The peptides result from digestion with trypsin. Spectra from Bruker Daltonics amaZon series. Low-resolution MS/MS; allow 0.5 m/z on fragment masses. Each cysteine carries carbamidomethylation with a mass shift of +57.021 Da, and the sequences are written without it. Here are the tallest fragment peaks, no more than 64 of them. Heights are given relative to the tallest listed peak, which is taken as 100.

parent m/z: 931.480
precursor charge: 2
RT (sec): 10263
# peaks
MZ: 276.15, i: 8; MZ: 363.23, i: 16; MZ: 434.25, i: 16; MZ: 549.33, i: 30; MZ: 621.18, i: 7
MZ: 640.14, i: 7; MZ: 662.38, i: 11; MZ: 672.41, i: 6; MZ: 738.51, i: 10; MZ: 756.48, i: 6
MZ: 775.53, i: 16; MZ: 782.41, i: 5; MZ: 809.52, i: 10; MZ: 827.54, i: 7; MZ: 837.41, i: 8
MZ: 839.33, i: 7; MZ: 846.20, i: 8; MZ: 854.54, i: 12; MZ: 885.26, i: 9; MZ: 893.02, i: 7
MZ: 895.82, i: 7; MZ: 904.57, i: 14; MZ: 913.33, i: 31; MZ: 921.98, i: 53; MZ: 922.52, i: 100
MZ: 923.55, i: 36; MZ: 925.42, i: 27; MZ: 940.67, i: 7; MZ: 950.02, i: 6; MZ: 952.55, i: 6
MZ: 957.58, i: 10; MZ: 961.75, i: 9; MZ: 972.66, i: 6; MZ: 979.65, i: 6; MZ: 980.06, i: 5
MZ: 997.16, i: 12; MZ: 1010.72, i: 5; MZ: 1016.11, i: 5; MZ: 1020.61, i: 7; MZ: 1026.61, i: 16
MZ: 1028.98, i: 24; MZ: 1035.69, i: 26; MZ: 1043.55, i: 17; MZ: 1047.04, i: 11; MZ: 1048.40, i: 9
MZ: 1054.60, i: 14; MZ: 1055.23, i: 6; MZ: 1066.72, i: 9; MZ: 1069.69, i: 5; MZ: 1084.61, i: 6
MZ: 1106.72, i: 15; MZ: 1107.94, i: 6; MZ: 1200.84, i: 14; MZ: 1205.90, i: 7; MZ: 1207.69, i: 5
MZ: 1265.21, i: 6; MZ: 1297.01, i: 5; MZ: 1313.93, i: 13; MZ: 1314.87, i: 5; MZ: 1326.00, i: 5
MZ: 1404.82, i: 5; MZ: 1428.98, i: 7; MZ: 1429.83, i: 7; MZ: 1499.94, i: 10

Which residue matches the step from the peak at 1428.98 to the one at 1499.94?
Delta = 70.96; match: alanine (A) (residue mass 71.04).

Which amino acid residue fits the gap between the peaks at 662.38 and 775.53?
Delta = 113.15; match: leucine or isoleucine (L/I) (residue mass 113.08).

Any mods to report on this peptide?
No modification to report.

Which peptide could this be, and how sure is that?
LGEGTGAAVAMELLDASTR - 99%

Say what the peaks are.
276.15 y2 | 363.23 y3 | 434.25 y4 | 549.33 y5 | 662.38 y6 | 775.53 y7 | 904.57 y8 | 1035.69 y9 | 1106.72 y10 | 1205.90 y11 | 1404.82 y14 | 756.48 b9 | 827.54 b10 | 1200.84 b13 | 1313.93 b14 | 1428.98 b15 | 1499.94 b16 | 738.51 b9-H2O | 809.52 b10-H2O | 940.67 b11-H2O | 1069.69 b12-H2O | 922.52 p-H2O++ | 1314.87 b14 13C | 1429.83 b15 13C

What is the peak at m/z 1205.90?
What appears at m/z 1205.90 is y11, namely the last 11 residues (VAMELLDASTR), charge 1+.